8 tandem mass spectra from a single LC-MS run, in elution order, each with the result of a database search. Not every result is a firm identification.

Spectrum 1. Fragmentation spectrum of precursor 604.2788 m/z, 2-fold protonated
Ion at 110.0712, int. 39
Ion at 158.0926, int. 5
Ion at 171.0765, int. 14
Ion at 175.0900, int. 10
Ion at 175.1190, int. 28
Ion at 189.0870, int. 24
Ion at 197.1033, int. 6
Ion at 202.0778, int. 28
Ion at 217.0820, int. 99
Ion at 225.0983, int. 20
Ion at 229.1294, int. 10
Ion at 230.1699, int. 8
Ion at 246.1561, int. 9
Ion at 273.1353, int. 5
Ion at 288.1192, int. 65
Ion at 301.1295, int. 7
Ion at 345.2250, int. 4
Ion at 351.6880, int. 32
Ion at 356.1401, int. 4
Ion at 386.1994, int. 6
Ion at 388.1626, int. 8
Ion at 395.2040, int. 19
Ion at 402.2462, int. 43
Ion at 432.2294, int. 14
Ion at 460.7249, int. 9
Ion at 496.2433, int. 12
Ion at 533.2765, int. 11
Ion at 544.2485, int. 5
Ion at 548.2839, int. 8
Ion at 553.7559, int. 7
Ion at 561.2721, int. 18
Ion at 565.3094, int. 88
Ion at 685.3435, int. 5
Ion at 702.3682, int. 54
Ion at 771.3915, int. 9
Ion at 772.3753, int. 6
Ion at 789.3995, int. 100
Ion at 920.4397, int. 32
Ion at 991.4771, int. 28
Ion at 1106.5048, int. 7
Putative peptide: TDAMSHYGVAR
Probability correct: 0.99
Other candidates: nothing close
PTMs: none | Chemical formula: C50H78N16O17S | Matched intensity: 88% | Observed mass: 1206.543 Da
Ions assigned:
- y7+, 789.3995
- b2+, 217.0820
- y5+, 565.3094
- b3+, 288.1192
- y6+, 702.3682
- y4+, 402.2462
- imm H, 110.0712
- y6++, 351.6880
- y8+, 920.4397
- y9+, 991.4771
- y1+, 175.1190
- a2+, 189.0870
- int SH, 225.0983
- y7++, 395.2040
- y9++, 496.2433
- y2-NH3+, 229.1294
- y2+, 246.1561
- y8++, 460.7249
- y7-H2O+, 771.3915
- y5-NH3+, 548.2839
- int SHY, 388.1626
- y10++, 553.7559
- y10+, 1106.5048
- int HY, 301.1295
- y7-NH3+, 772.3753
- int SH-CO, 197.1033
- y7-H2O++, 386.1994
- y1-NH3+, 158.0926
- y6-NH3+, 685.3435
- int HY-CO, 273.1353
- int MSH, 356.1401
- y3+, 345.2250

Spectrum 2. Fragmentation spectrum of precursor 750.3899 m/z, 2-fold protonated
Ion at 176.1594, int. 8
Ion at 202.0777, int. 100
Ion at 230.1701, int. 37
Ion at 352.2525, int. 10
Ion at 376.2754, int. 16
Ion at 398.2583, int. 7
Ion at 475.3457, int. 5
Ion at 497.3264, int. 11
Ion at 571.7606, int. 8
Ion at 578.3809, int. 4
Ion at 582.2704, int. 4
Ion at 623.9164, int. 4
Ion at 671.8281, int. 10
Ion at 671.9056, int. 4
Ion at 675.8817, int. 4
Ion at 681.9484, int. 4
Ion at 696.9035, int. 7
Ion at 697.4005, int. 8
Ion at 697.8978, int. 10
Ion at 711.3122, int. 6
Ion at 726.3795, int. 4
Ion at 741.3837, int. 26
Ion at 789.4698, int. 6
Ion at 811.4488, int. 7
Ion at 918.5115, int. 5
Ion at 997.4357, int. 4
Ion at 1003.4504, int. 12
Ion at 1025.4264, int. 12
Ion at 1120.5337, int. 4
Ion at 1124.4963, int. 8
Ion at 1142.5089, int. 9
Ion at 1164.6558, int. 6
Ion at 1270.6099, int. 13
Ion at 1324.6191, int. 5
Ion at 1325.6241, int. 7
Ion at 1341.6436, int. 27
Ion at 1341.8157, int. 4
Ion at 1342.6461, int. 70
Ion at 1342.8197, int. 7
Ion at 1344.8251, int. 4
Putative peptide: [+229.1629]-SNEEANEVK[+229.1629], carrying a sodium ion in place of a proton (+21.982 Da) at an undetermined site
Probability correct: 0.90
Other candidates: nothing close
Observed mass: 1498.765 Da
Ions assigned:
- cleaved tag, 230.1701
- parent-H2O++, 741.3837
- y1+, 376.2754
- b7+, 1025.4264
- b8+, 1124.4963
- y5+, 789.4698
- b4+, 711.3122
- y2+, 475.3457
- y6+, 918.5115
- a7+, 997.4357
- b3+, 582.2704

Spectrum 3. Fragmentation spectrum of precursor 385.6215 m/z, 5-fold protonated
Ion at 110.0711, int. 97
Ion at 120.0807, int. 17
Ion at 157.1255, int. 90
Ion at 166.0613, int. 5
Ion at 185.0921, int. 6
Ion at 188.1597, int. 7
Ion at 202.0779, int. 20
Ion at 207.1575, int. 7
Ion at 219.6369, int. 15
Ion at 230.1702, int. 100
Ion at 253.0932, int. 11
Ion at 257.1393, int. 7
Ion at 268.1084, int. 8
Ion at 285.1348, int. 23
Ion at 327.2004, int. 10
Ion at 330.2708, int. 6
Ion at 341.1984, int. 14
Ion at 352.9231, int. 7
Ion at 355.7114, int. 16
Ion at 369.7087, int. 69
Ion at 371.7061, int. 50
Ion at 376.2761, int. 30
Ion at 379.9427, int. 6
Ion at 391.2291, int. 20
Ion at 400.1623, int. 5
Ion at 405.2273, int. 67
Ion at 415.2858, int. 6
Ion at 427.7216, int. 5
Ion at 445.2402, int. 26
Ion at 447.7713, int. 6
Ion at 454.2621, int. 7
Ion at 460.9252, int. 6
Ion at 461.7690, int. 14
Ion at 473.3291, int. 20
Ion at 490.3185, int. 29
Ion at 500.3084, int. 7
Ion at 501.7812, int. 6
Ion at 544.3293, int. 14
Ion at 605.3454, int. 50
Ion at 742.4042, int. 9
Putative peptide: K[+229.1629]GEHGALLFHDNK[+229.1629]
Probability correct: 0.85
Other candidates: [+229.1629]-KGEHGALLFHDNK[+229.1629] (confidence 0.10)
Localization is not certain.
PTMs: a TMT 6/10/11-plex tag on K1 and a TMT 6/10/11-plex tag on K13 | Chemical formula: C81[13C]8H140N22[15N]2O23 | Matched intensity: 71% | Observed mass: 1923.071 Da
Ions assigned for the leading candidate:
- cleaved tag, 230.1702
- imm H, 110.0711
- b5++, 369.7087
- b6++, 405.2273
- y4++, 371.7061
- y3+, 605.3454
- y1+, 376.2761
- y2+, 490.3185
- y5++, 445.2402
- int FH, 285.1348
- imm F, 120.0807
- b7++, 461.7690
- b3+, 544.3293
- b4++, 341.1984
- int HD, 253.0932
- y4+, 742.4042
- int FH-CO, 257.1393
- b2+, 415.2858
- y6++, 501.7812
- y10+++, 460.9252
- a1+, 330.2708
- int FHD, 400.1623

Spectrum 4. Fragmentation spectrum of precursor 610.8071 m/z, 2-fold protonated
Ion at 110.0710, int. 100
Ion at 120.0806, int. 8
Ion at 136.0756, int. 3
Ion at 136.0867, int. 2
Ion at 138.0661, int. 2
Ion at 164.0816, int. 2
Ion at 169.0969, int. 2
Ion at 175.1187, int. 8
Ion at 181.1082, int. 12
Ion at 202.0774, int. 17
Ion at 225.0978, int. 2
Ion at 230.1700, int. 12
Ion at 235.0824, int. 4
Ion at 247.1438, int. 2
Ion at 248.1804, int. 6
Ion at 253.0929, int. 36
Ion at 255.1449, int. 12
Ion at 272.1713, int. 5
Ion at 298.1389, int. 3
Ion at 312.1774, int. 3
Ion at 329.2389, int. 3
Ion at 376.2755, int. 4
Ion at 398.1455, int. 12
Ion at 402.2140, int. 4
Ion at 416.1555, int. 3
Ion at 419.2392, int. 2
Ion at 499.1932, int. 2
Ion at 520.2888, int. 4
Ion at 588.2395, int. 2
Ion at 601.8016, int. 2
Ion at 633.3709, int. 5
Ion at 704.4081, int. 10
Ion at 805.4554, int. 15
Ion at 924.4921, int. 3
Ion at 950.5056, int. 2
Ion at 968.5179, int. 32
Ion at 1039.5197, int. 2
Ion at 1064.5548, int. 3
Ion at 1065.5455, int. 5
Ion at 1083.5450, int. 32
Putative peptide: HDYTALTFPR
Probability correct: 0.99
Other candidates: nothing close
PTMs: none | Chemical formula: C56H81N15O16 | Matched intensity: 79% | Observed mass: 1219.600 Da
Ions assigned:
- imm H, 110.0710
- b2+, 253.0929
- y8+, 968.5179
- y9+, 1083.5450
- y7+, 805.4554
- y2-NH3+, 255.1449
- b3-H2O+, 398.1455
- y6+, 704.4081
- y1+, 175.1187
- imm F, 120.0806
- y2+, 272.1713
- y5+, 633.3709
- y4+, 520.2888
- b2-H2O+, 235.0824
- y3-NH3+, 402.2140
- b3+, 416.1555
- imm Y, 136.0756
- y3+, 419.2392
- a2+, 225.0978
- parent-H2O++, 601.8016
- b5+, 588.2395
- y8-H2O+, 950.5056
- b4-H2O+, 499.1932

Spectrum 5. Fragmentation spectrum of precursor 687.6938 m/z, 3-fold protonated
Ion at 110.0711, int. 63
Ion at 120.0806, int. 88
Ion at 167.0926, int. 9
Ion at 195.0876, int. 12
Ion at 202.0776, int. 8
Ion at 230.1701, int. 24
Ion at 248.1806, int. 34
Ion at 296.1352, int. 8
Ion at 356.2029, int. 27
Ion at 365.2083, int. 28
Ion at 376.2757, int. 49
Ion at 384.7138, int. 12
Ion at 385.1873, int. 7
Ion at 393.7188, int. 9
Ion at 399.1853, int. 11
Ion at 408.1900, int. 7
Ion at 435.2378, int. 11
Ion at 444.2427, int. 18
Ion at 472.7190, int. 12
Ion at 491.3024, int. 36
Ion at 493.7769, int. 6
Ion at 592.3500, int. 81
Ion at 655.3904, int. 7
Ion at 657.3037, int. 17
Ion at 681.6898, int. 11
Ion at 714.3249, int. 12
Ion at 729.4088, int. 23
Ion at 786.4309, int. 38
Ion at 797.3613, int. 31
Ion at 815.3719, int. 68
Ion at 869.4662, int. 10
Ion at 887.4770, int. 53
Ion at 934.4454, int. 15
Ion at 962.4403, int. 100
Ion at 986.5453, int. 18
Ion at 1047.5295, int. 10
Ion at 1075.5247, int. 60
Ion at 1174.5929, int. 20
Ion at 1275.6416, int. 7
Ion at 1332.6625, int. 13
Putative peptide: [+229.1629]-QSN[-17.0265]DGTFLVTGHTDK[+229.1629]
Probability correct: 0.60
Other candidates: [+229.1629]-Q[-17.0265]SNDGTFLVTGHTDK[+229.1629] (confidence 0.15)
Localization is not certain.
Observed mass: 2060.060 Da
Ions assigned for the leading candidate:
- b7+, 962.4403
- imm F, 120.0806
- y3+, 592.3500
- b6+, 815.3719
- imm H, 110.0711
- b8+, 1075.5247
- y6+, 887.4770
- y1+, 376.2757
- y5+, 786.4309
- y2+, 491.3024
- b6-H2O+, 797.3613
- y4++, 365.2083
- y4-H2O++, 356.2029
- cleaved tag, 230.1701
- y4+, 729.4088
- b9+, 1174.5929
- y7+, 986.5453
- y6++, 444.2427
- b4+, 657.3037
- a7+, 934.4454
- b11+, 1332.6625
- int GH, 195.0876
- y5-H2O++, 384.7138
- b5+, 714.3249
- parent-H2O+++, 681.6898
- y6-H2O++, 435.2378
- a8+, 1047.5295
- y6-H2O+, 869.4662
- int GH-CO, 167.0926
- y5++, 393.7188
- int TGH, 296.1352
- b10+, 1275.6416
- y7++, 493.7769

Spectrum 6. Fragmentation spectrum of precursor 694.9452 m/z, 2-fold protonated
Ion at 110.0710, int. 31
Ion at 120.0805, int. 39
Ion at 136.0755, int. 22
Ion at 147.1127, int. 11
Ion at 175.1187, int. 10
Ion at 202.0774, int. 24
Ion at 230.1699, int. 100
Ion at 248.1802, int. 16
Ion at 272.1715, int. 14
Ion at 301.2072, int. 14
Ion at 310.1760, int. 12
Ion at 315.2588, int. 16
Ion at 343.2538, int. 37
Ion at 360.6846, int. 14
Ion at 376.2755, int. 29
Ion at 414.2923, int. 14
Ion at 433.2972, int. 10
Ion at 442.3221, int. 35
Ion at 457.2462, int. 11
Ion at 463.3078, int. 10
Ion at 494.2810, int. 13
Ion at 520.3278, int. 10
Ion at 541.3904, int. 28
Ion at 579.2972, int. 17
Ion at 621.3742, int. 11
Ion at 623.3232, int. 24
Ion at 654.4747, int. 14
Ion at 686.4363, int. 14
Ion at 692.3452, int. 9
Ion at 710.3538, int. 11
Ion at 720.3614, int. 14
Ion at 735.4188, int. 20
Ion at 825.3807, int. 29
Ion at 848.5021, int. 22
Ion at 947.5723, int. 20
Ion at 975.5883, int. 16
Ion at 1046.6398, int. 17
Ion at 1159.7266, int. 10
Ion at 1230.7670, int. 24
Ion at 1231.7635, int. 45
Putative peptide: [+229.1629]-LVVLNTSGK[+229.1629]
Probability correct: 0.99
Other candidates: nothing close
PTMs: a TMT 6/10/11-plex tag on the N-terminus and a TMT 6/10/11-plex tag on K9 | Chemical formula: C57[13C]8H115N13[15N]2O17 | Matched intensity: 46% | Observed mass: 1387.876 Da
Ions assigned:
- cleaved tag, 230.1699
- b1+, 343.2538
- b2+, 442.3221
- y1+, 376.2755
- b3+, 541.3904
- y6+, 848.5021
- y7+, 947.5723
- y5+, 735.4188
- y8+, 1046.6398
- a1+, 315.2588
- b4+, 654.4747
- parent-NH3++, 686.4363
- y4+, 621.3742
- y3+, 520.3278
- y2+, 433.2972

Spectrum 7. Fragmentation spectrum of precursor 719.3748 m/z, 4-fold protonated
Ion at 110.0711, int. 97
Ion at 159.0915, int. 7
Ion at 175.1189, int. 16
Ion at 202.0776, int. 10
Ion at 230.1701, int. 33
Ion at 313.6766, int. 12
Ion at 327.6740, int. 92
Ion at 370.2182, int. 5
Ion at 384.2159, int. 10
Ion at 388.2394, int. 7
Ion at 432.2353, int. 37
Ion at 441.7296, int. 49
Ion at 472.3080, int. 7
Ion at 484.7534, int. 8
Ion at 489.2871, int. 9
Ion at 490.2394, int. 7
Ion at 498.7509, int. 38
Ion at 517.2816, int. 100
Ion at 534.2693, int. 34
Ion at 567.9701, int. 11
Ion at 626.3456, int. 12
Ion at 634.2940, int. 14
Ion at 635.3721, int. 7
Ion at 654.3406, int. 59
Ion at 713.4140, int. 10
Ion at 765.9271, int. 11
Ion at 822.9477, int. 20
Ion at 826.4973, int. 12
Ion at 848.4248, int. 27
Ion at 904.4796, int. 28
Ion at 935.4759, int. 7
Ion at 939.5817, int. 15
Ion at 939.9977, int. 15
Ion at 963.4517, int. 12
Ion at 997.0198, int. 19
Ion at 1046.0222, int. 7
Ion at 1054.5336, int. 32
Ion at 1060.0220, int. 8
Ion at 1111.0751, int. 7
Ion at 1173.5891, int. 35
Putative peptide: [+229.1629]-SAEHIDNAYNK[+229.1629]PLDTISDWAR
Probability correct: 0.99
Other candidates: nothing close
PTMs: a TMT 6/10/11-plex tag on the N-terminus and a TMT 6/10/11-plex tag on K11 | Chemical formula: C121[13C]8H198N32[15N]2O40 | Matched intensity: 91% | Observed mass: 2873.470 Da
Ions assigned:
- b3+, 517.2816
- imm H, 110.0711
- b4++, 327.6740
- b4+, 654.3406
- b6++, 441.7296
- b7++, 498.7509
- y3+, 432.2353
- y10+, 1173.5891
- b8++, 534.2693
- cleaved tag, 230.1701
- y16++, 1054.5336
- y13++, 904.4796
- y7+, 848.4248
- y12++, 822.9477
- y15++, 997.0198
- y1+, 175.1189
- y14++, 939.9977
- y5+, 634.2940
- a4+, 626.3456
- y8+, 963.4517
- y11++, 765.9271
- b11+++, 567.9701
- b5++, 384.2159
- a3+, 489.2871
- y16-NH3++, 1046.0222
- b7-NH3++, 490.2394
- int YNK[+229.1629], 635.3721
- b2+, 388.2394
- int NK[+229.1629], 472.3080
- imm W, 159.0915
- y17++, 1111.0751

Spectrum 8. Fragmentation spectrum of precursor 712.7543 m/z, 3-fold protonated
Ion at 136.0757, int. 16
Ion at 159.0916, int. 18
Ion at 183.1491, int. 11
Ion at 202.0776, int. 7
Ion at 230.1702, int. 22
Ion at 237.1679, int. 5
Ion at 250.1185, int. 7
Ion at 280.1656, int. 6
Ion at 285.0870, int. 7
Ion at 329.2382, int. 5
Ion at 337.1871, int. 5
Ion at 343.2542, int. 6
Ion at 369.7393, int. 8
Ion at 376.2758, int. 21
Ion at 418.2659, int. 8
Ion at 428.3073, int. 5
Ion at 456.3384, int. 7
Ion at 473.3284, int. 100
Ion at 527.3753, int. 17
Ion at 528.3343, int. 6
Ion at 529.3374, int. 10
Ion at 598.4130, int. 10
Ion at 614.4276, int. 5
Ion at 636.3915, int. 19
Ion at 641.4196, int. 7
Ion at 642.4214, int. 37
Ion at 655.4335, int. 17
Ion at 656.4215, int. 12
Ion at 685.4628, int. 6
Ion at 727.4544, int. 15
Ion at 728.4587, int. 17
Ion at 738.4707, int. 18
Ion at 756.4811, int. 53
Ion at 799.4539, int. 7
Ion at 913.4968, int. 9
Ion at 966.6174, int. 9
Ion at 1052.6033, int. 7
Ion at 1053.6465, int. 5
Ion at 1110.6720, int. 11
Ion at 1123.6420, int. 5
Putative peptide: [+229.1629]-LLAAGTPISGINYYPK[+229.1629]
Probability correct: 0.99
Other candidates: nothing close
PTMs: a TMT 6/10/11-plex tag on the N-terminus and a TMT 6/10/11-plex tag on K16 | Chemical formula: C95[13C]8H164N20[15N]2O26 | Matched intensity: 62% | Observed mass: 2135.241 Da
Ions assigned:
- y2+, 473.3284
- b6+, 756.4811
- cleaved tag, 230.1702
- y1+, 376.2758
- y3+, 636.3915
- b6-H2O+, 738.4707
- b3+, 527.3753
- b5+, 655.4335
- imm Y, 136.0757
- b10+, 1110.6720
- b4+, 598.4130
- b8+, 966.6174
- y5+, 913.4968
- b2+, 456.3384
- y4+, 799.4539
- b1+, 343.2542
- y2++, 237.1679
- b9+, 1053.6465

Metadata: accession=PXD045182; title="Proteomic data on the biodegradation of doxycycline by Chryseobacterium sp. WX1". Material from Chryseobacterium sp. P567 was analysed. Recorded for this sample: strain: WX1; material: cells; time: 24 h; medium: doxycycline degradation medium. The sample was digested using trypsin. Acquisition details: instrument Orbitrap Exploris 480, fragmentation HCD.